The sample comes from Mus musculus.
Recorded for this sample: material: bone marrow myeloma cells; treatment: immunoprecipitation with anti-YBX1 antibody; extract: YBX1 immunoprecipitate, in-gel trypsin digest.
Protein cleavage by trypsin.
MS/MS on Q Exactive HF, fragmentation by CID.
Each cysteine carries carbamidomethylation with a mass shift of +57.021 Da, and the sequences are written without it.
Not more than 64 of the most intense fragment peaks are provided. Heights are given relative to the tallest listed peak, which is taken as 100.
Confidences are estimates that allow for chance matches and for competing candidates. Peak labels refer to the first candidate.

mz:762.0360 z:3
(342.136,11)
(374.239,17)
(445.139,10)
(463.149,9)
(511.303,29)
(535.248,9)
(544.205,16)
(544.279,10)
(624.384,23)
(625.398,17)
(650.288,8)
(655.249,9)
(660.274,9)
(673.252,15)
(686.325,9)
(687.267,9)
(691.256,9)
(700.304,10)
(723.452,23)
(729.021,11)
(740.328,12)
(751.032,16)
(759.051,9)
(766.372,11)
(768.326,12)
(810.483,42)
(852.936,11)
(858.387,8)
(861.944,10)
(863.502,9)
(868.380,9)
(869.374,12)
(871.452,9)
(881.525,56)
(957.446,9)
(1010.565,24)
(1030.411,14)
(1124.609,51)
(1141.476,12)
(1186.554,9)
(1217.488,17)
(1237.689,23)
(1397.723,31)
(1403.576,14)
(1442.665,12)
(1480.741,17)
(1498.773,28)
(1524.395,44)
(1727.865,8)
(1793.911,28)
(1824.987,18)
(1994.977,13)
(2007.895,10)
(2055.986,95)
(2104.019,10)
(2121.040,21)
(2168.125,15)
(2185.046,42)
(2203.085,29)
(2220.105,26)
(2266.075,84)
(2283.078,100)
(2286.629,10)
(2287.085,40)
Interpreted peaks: 374.239 -> y3 +NLK | 511.303 -> y4 +H | 624.384 -> y5 +L | 723.452 -> y6 +V | 810.483 -> y7 +S | 881.525 -> y8 +A | 1010.565 -> y9 +E | 1124.609 -> y10 +N | 1237.689 -> y11 +L | 1397.723 -> y12 +C | 1498.773 -> y13 +T | 861.944 -> y15²⁺ +E[-18.0106]L | 1793.911 -> y16 +A | 2055.986 -> y18 +DM[+15.9949] | 2185.046 -> y19 +E | 673.252 -> b6 | 1403.576 -> b12 | 863.502 -> y8-H2O | 852.936 -> y15-H2O²⁺ | 2121.040 -> y19-CH4SO | 544.205 -> b5-H2O | 768.326 -> b7-H2O | 869.374 -> b8-H2O | 2007.895 -> b18-NH3 | 445.139 -> int DM[+15.9949]AE[-18.0106] | 463.149 -> int EDM[+15.9949]A
Best candidate: VEDM[+15.9949]AE[-18.0106]LTCLNEASVLHNLK
Conf.: 45%
Also possible: VED[-18.0106]M[+15.9949]AELTCLNEASVLHNLK 25%; VE[-18.0106]DM[+15.9949]AELTCLNEASVLHNLK 15%
The peaks do not settle the modification site.